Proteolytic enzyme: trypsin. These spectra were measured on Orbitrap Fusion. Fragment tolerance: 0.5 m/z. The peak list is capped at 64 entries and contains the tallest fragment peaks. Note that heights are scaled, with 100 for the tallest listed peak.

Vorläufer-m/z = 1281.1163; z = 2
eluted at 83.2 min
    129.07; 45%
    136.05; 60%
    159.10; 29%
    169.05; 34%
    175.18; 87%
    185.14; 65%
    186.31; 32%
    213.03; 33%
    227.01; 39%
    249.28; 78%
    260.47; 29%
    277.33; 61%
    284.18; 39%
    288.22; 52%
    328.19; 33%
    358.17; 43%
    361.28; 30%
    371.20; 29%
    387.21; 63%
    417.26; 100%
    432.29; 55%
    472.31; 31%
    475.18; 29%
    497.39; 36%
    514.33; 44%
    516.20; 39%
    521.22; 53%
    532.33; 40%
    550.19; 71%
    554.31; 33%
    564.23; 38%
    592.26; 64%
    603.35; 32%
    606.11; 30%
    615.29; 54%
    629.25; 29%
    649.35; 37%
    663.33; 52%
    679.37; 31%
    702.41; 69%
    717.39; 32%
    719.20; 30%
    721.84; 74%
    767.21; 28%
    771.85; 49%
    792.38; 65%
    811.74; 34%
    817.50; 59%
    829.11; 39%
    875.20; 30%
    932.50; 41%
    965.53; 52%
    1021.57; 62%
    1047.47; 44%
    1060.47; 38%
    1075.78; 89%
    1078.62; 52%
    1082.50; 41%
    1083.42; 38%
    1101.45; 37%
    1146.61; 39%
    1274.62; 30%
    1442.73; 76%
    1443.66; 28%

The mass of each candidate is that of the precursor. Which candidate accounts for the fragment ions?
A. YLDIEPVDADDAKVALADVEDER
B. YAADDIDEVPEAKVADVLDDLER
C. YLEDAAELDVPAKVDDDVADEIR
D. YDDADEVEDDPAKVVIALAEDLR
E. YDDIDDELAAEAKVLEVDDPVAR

Candidate C. The number of matched b and y ions is 2 for A, 4 for B, 21 for C, 5 for D and 4 for E.

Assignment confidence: 99%
Peaks accounted for:
m/z 175.18: y1
m/z 249.28: a2
m/z 288.22: y2
m/z 417.26: y3
m/z 521.22: b4
m/z 532.33: y4
m/z 592.26: b5
m/z 603.35: y5
m/z 629.25: y11-H2O²⁺ or y11-NH3²⁺
m/z 663.33: b6
m/z 702.41: y6
m/z 721.84: y13²⁺
m/z 792.38: b7
m/z 817.50: y7
m/z 829.11: y15²⁺
m/z 932.50: y8
m/z 1047.47: y9
m/z 1078.62: y20²⁺
m/z 1146.61: y10
m/z 1274.62: y11
m/z 1442.73: y13
m/z 1443.66: y13 isotope